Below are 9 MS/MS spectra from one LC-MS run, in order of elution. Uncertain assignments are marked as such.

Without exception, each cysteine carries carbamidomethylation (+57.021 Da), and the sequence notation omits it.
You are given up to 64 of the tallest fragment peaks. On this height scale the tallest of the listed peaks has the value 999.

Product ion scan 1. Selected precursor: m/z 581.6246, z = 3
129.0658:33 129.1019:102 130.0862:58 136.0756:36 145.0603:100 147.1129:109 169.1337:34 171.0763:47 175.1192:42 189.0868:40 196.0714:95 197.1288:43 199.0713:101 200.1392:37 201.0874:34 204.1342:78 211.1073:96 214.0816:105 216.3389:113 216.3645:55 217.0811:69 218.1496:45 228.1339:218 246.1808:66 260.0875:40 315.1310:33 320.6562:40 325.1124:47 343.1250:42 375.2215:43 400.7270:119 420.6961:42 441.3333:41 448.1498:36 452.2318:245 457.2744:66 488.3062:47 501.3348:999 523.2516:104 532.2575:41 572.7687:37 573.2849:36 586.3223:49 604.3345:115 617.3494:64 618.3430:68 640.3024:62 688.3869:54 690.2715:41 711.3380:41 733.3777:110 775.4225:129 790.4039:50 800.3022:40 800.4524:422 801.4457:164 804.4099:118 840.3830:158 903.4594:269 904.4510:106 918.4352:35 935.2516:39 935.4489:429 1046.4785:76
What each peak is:
147.1129	y1
618.3430	y6
733.3777	y7
804.4099	y8
640.3024	b5
320.6562	b5++
711.3380	b6
840.3830	b7
420.6961	b7++
129.1019	y1-H2O
130.0862	y1-NH3
Interpretation: PREEQAEVADSAALEK - 90%
Mods: none
Chemical formula: C72H119N21O29
Backbone bonds with an ion: 7 of 15
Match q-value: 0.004
Observed mass: 1741.852 Da
Order not fixed by the main ion series: P1-Q5, S11-E15

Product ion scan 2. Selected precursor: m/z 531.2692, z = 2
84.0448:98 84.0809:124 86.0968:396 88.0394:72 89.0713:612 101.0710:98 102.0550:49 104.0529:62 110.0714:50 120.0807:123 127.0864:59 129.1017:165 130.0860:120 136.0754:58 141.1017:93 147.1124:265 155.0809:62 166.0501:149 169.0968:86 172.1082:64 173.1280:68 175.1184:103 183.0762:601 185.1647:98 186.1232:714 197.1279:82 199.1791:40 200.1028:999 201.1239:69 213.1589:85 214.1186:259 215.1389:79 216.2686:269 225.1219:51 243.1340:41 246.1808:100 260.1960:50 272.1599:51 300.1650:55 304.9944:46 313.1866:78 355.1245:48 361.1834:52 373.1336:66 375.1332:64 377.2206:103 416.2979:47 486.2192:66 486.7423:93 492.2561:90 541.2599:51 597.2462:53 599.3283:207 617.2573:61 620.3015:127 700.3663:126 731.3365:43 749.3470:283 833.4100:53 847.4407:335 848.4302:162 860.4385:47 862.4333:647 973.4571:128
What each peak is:
147.1124	y1
246.1808	y2
377.2206	y3
620.3015	y5
749.3470	y6
862.4333	y7
200.1028	b2
313.1866	b3
129.1017	y1-H2O
130.0860	y1-NH3
731.3365	y6-H2O
973.4571	y8-NH3
486.7423	y8-H2O++
183.0762	b2-NH3
172.1082	a2
215.1389	internal LE-CO
225.1219	internal LE-H2O
243.1340	internal LE
355.1245	internal EQN[Deamidated]-H2O
373.1336	internal EQN[Deamidated]
375.1332	internal QN[Deamidated]M
486.2192	internal LEQN[Deamidated]
84.0448	immonium E-H2O
84.0809	immonium K-NH3
86.0968	immonium L/I
101.0710	immonium Q
102.0550	immonium E
104.0529	immonium M
Interpretation: AQLEQN[Deamidated]MVK - 85%; else AQLEQ[Deamidated]NMVK - 15%
Mods: deamidation on N6
Chemical formula: C44H76N12O16S
Backbone bonds with an ion: 6 of 8
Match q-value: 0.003
Observed mass: 1060.524 Da
Order not fixed by the main ion series: A1-Q2, Q5-N6

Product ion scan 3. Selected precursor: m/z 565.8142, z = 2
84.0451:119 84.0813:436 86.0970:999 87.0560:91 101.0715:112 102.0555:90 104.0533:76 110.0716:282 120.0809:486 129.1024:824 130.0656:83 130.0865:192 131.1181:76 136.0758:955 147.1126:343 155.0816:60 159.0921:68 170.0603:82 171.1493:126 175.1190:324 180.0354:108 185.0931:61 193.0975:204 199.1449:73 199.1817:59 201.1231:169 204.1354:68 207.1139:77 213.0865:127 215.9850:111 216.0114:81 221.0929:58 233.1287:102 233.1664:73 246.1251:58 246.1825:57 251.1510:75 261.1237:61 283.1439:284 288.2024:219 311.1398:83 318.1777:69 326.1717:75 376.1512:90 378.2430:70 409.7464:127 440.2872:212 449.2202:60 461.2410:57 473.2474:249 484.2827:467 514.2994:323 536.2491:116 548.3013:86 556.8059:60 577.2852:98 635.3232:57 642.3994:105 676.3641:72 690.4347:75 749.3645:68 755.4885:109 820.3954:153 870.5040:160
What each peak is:
175.1190	y1
288.2024	y2
514.2994	y4
378.2430	y6++
870.5040	y7
484.2827	y8++
261.1237	b2
376.1512	b3
233.1287	a2
556.8059	p-H2O++
84.0451	immonium E-H2O
86.0970	immonium L/I
102.0555	immonium E
136.0758	immonium Y
Interpretation: YPDVK[Methyl]PEIR - 65%; else YPD[Methyl]VKPEIR - 5%
Observed mass: 1129.614 Da

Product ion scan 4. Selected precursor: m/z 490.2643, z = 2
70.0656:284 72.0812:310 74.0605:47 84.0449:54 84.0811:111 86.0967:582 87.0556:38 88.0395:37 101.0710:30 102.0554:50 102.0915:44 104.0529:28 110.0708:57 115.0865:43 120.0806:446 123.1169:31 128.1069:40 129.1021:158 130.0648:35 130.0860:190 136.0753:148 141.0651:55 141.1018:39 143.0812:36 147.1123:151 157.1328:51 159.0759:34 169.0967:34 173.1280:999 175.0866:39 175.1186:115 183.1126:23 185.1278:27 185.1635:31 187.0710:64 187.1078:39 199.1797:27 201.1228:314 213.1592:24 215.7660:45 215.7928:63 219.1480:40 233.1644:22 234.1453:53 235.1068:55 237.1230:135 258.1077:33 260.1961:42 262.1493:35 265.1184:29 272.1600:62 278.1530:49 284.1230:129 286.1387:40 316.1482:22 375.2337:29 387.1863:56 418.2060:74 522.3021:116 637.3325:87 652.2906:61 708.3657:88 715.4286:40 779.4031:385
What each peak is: no assignments
Interpretation: not identified
Observed mass: 978.514 Da

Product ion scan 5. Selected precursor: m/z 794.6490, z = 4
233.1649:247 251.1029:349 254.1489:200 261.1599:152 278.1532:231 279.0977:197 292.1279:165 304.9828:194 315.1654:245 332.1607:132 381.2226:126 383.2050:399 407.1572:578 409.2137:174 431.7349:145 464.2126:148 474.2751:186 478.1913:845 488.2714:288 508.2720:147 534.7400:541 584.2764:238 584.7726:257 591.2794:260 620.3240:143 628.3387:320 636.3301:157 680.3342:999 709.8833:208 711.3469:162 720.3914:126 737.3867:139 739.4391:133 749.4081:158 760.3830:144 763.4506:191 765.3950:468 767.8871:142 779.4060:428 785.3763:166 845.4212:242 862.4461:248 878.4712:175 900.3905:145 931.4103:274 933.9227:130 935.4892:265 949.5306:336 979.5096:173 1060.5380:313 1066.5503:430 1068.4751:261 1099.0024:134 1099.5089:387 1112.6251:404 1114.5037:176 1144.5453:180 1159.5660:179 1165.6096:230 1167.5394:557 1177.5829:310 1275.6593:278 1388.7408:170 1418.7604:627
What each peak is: no assignments
Interpretation: no confident match
Observed mass: 3174.567 Da

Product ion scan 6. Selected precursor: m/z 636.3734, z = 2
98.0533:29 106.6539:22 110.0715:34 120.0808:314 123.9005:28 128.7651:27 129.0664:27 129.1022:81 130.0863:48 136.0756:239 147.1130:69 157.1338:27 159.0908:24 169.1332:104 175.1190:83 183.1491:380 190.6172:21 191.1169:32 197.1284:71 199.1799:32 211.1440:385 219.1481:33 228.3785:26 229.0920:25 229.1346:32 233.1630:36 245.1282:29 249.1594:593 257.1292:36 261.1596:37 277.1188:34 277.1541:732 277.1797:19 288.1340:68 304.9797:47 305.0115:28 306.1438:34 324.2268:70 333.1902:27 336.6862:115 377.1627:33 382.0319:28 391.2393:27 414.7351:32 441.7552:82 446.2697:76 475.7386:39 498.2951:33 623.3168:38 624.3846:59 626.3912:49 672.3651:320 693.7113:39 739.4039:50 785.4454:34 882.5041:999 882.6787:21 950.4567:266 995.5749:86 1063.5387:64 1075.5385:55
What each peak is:
175.1190	y1
333.1902	y3
672.3651	y6
336.6862	y6++
785.4454	y7
882.5041	y8
441.7552	y8++
995.5749	y9
498.2951	y9++
277.1541	b2
249.1594	a2
183.1491	internal IP-CO
211.1440	internal IP
324.2268	internal IPL
136.0756	immonium Y
Interpretation: IYIPLPE[Methyl]VSAR - 50%
Observed mass: 1270.732 Da

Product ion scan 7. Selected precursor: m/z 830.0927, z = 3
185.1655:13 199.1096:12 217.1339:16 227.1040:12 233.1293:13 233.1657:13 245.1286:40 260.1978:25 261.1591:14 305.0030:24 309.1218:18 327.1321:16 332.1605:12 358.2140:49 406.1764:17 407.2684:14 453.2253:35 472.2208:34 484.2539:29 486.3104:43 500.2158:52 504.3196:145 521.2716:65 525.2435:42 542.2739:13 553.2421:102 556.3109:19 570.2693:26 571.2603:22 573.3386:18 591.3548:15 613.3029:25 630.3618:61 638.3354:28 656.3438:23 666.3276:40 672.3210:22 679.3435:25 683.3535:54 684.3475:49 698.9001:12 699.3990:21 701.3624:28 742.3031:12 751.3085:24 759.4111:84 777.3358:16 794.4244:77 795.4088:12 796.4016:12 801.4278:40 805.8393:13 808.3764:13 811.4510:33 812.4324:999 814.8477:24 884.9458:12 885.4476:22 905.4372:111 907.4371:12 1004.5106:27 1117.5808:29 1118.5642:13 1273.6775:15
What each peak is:
261.1591	y2
521.2716	y4
679.3435	y6
808.3764	y7
905.4372	y8
453.2253	y8++
1004.5106	y9
1117.5808	y10
801.4278	y14++
796.4016	y21+++
885.4476	b8
Interpretation: VDESNILNWQGLIVPESAPYNK as its M+2 isotope - 85%
Mods: none
Chemical formula: C112H172N28O36
Backbone bonds with an ion: 9 of 21
Observed mass: 2487.256 Da (M+2 peak)
Order not fixed by the main ion series: D2-N8, W9-L12, S17-A18, P19-Y20, N21-K22

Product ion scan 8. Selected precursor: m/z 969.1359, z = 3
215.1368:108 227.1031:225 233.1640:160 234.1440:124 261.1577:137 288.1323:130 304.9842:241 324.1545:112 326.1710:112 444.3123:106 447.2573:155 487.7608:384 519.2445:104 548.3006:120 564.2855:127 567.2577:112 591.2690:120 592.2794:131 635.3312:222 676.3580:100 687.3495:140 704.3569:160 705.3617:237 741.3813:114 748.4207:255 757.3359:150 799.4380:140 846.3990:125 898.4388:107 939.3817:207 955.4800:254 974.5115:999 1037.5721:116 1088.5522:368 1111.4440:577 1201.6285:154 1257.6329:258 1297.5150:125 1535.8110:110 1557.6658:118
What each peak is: no assignments
Interpretation: unidentified
Observed mass: 2904.386 Da

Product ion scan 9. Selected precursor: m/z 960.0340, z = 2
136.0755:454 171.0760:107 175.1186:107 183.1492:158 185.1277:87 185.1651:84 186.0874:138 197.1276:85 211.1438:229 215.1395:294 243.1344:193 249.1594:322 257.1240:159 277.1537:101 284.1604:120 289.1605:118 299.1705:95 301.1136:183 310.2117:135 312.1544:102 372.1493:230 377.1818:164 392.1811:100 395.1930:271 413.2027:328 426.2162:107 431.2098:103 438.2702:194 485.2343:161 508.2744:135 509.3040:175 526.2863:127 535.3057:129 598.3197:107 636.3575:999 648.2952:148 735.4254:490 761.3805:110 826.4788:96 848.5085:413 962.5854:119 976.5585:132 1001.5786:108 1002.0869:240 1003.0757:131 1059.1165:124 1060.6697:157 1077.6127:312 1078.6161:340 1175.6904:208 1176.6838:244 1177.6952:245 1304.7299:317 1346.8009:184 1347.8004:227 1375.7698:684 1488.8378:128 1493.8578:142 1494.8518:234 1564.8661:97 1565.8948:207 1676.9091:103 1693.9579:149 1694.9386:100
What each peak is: no assignments
Interpretation: unidentified
Observed mass: 1918.053 Da

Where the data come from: Digested with trypsin. Run on Q Exactive HF-X, fragmented with HCD.